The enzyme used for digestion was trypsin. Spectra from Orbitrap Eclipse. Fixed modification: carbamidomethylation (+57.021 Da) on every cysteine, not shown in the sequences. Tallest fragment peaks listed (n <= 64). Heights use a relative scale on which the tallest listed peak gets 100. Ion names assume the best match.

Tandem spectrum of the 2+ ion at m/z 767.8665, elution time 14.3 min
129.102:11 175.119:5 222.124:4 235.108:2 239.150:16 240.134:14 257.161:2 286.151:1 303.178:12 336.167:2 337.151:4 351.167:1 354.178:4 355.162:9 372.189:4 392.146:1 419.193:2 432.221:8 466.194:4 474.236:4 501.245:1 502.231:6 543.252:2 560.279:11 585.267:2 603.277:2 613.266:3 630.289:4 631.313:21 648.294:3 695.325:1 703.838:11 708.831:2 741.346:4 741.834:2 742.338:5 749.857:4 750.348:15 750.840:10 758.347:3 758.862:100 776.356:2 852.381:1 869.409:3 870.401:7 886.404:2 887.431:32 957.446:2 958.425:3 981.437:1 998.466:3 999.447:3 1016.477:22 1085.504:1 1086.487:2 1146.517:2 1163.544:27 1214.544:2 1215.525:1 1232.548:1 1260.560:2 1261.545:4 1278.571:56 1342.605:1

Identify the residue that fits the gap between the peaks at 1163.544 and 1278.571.
The distance between the peaks is 115.027, which fits the residue mass of aspartate (D), 115.027.

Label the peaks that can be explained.
175.119 [y1] | 303.178 [y2] | 432.221 [y3] | 560.279 [y4] | 631.313 [y5] | 887.431 [y7] | 1016.477 [y8] | 1163.544 [y9] | 1278.571 [y10] | 703.838 [y11^2] | 257.161 [b2] | 372.189 [b3] | 648.294 [b5] | 776.356 [b6] | 1232.548 [b10] | 286.151 [y2-NH3] | 543.252 [y4-NH3] | 742.338 [y6-NH3] | 870.401 [y7-NH3] | 998.466 [y8-H2O] | 999.447 [y8-NH3] | 1146.517 [y9-NH3] | 1260.560 [y10-H2O] | 1261.545 [y10-NH3] | 695.325 [y11-NH3^2] | 239.150 [b2-H2O] | 240.134 [b2-NH3] | 354.178 [b3-H2O] | 355.162 [b3-NH3] | 501.245 [b4-H2O] | 502.231 [b4-NH3] | 630.289 [b5-H2O] | 758.347 [b6-H2O] | 886.404 [b7-H2O] | 957.446 [b8-H2O] | 958.425 [b8-NH3] | 1085.504 [b9-H2O] | 1086.487 [b9-NH3] | 1214.544 [b10-H2O] | 1215.525 [b10-NH3] | 1342.605 [b11-H2O] | 758.862 [prec-H2O^2] | 392.146 [internal DFE]

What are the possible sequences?
QKDFEQQAQEQR (prob. 99%)

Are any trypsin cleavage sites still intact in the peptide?
n = 1; after K2.

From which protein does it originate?
Eukaryotic initiation factor-3 subunit 10, putative (TGME49_201680, S8GP08), residues 808 to 819.

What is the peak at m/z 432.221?
m/z 432.221 = y3; the last 3 residues (EQR), charge 1+.